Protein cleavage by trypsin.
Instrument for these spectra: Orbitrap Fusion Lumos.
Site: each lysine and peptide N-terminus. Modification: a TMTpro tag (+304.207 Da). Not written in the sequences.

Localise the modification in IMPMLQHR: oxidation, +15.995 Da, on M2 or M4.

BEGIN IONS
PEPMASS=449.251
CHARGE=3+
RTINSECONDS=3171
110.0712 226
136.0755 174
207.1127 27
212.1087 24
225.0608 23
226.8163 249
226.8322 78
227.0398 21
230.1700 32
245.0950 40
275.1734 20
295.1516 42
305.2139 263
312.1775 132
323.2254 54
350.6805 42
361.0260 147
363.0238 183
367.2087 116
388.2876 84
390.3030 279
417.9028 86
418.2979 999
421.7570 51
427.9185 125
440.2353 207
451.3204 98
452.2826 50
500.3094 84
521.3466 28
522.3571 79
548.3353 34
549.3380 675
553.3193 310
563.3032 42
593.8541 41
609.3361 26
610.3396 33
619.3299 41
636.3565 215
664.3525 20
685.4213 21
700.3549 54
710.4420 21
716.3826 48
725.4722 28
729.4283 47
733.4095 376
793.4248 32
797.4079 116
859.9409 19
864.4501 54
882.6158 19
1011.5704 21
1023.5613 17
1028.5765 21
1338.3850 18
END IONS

Take b2 at 549.3380, y5 at 700.3549 and y6 at 797.4079: this evidence fits M4 and not M2. Assigned site M4: IMPM[Oxidation]LQHR.

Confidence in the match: 0.99
Matched peaks: y2 at 312.1775; y3 at 440.2353; y4 at 553.3193; y5 at 700.3549; y5(2+) at 350.6805; y6 at 797.4079; b1 at 418.2979; b2 at 549.3380; b4 at 793.4248; y2-NH3 at 295.1516; y3-NH3(2+) at 212.1087; y5-CH4SO at 636.3565; y6-CH4SO at 733.4095; y7-CH4SO at 864.4501; b4-CH4SO at 729.4283; a1 at 390.3030; a2 at 521.3466; precursor-CH4SO(3+) at 427.9185; internal PM[Oxidation] at 245.0950; imm(H) at 110.0712; cleaved tag at 305.2139